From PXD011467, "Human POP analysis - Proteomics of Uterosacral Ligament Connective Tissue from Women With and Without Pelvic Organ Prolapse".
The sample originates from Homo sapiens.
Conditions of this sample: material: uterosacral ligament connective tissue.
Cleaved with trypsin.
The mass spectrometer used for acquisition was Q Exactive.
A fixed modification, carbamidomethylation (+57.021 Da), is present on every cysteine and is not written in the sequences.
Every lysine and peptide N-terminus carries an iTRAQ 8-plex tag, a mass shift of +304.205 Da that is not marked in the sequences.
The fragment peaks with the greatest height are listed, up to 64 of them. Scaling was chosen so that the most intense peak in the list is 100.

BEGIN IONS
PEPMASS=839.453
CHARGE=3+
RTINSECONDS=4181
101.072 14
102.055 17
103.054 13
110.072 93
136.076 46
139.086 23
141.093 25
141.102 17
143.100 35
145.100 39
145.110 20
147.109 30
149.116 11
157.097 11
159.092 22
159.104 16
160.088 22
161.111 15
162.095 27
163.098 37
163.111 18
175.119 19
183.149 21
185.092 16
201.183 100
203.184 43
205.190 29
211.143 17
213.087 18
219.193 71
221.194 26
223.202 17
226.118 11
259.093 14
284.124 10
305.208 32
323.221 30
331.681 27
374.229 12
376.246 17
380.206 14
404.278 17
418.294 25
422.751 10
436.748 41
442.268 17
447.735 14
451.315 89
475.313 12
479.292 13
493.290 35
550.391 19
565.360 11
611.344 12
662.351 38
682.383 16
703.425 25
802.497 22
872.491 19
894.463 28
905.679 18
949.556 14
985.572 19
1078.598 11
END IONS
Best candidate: HGYPLIIYDVFPDACK, high
Molecular formula: C104[13C]14H178N26[15N]2O30S
Explained intensity: 34%
Bonds covered: 9 of 15
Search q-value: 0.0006
From protein: 3-hydroxyisobutyrate dehydrogenase, mitochondrial (HIBADH, P31937)
Protein positions: 61-76
Measured neutral mass: 2515.337 Da
Residues the ladder does not order: G2-Y3, I7-F11, P12-D13
Identified fragments: 110.072 is immonium H | 136.076 is immonium Y | 284.124 is int. PDA | 305.208 is intact tag | 331.681 is b3++ | 380.206 is b4++ | 436.748 is b5++ | 442.268 is b1 | 447.735 is y5++ | 451.315 is y1 | 493.290 is b6++ | 611.344 is y2 | 662.351 is b3 | 682.383 is y3 | 872.491 is b5 | 894.463 is y5 | 985.572 is b6
Further peaks fit a co-eluting peptide: AVLDVFEEGTEASAATAVK (3+, m/z 839.46): 475.313 is b2 | 703.425 is b4 | 802.497 is b5 | 949.556 is b6 | 1078.598 is b7